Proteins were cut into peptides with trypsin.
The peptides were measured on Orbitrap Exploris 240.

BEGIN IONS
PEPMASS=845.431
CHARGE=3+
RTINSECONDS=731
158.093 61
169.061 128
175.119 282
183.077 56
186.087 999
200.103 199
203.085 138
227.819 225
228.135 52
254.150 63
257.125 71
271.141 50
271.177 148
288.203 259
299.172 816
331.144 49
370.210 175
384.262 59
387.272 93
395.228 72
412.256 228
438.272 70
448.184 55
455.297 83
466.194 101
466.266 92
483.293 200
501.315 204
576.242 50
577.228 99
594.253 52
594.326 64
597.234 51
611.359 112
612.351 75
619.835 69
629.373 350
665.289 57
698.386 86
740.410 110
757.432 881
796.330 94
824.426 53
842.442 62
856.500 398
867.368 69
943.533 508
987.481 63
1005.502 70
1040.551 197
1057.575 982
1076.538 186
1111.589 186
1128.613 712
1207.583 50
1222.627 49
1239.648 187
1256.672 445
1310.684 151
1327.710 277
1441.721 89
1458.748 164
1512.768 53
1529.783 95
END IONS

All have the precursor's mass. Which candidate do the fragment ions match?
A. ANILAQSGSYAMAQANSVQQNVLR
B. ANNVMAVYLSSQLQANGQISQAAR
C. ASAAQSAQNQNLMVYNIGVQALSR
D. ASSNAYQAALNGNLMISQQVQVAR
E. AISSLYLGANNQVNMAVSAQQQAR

Choose A, ANILAQSGSYAMAQANSVQQNVLR. For the b and y ions, the match counts are 23 for A, 3 for B, 1 for C, 2 for D and 1 for E.

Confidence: 0.99
Fragment matches:
| m/z | ion |
|---|---|
| 158.093 | a2 |
| 169.061 | b2-NH3 |
| 175.119 | y1 |
| 186.087 | b2 |
| 200.103 | int. AQ |
| 203.085 | int. AM |
| 228.135 | int. NI |
| 257.125 | int. QQ |
| 271.141 | int. AQA |
| 271.177 | a3 |
| 288.203 | y2 |
| 299.172 | b3 |
| 331.144 | int. MAQ |
| 384.262 | a4 |
| 387.272 | y3 |
| 395.228 | b4-NH3 |
| 412.256 | b4 |
| 455.297 | a5 |
| 466.266 | b5-NH3 |
| 483.293 | b5 |
| 501.315 | y4 |
| 594.326 | b6-NH3 |
| 612.351 | y5-NH3 |
| 619.835 | y11-H2O++ |
| 629.373 | y5 |
| 698.386 | b7 |
| 740.410 | y6-NH3 |
| 757.432 | y6 |
| 824.426 | b9-H2O |
| 842.442 | b9 |
| 856.500 | y7 |
| 943.533 | y8 |
| 987.481 | b10-H2O |
| 1005.502 | b10 |
| 1040.551 | y9-NH3 |
| 1057.575 | y9 |
| 1076.538 | b11 |
| 1111.589 | y10-NH3 |
| 1128.613 | y10 |
| 1207.583 | b12 |
| 1239.648 | y11-NH3 |
| 1256.672 | y11 |
| 1310.684 | y12-NH3 |
| 1327.710 | y12 |
| 1441.721 | y13-NH3 |
| 1458.748 | y13 |
| 1512.768 | y14-NH3 |
| 1529.783 | y14 |